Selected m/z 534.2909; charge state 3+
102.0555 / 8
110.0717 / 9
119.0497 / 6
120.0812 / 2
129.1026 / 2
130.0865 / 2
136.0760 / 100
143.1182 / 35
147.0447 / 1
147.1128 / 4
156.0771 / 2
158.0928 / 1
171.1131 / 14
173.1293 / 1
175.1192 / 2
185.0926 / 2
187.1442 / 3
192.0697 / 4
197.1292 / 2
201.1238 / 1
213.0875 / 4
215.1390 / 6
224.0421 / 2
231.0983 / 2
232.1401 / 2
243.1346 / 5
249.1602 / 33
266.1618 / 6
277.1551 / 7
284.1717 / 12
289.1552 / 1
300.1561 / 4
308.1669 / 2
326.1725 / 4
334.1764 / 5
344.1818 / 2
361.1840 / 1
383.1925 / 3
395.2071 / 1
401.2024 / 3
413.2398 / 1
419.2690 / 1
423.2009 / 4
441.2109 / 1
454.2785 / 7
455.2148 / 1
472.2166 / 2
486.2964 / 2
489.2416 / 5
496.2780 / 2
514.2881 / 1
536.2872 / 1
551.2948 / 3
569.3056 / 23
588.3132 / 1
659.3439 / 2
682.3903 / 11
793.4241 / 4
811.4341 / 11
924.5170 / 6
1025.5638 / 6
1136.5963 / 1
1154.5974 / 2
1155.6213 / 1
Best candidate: LGDPIEINALAEAFK - 0.90
Formula: C73H117N17O23
Theoretical neutral mass: 1599.8508 Da
Error: +0.0 ppm
Bonds covered: 4 of 14
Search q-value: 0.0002
Measured neutral mass: 1599.851 Da
Residues whose order the peaks leave open: L1-G2, D3-P4, E6-F14
Ions assigned: [(102.06, "imm E"), (120.08, "imm F"), (129.10, "y1-H2O+"), (130.09, "y1-NH3+"), (143.12, "a2+"), (147.11, "y1+"), (171.11, "b2+"), (277.16, "y2-NH3+"), (383.19, "b4+"), (496.28, "b5+")]

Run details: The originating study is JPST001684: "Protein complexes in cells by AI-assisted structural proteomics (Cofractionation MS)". The sample is from Bacillus subtilis subsp. subtilis str. 168. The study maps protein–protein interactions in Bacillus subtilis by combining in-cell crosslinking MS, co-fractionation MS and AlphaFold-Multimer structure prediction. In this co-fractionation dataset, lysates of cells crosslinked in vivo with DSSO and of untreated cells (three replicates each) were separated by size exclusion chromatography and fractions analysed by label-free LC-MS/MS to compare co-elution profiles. Experimental condition: strain: 168. Proteins were subjected to digestion with trypsin. What were the spectra measured on? Q Exactive.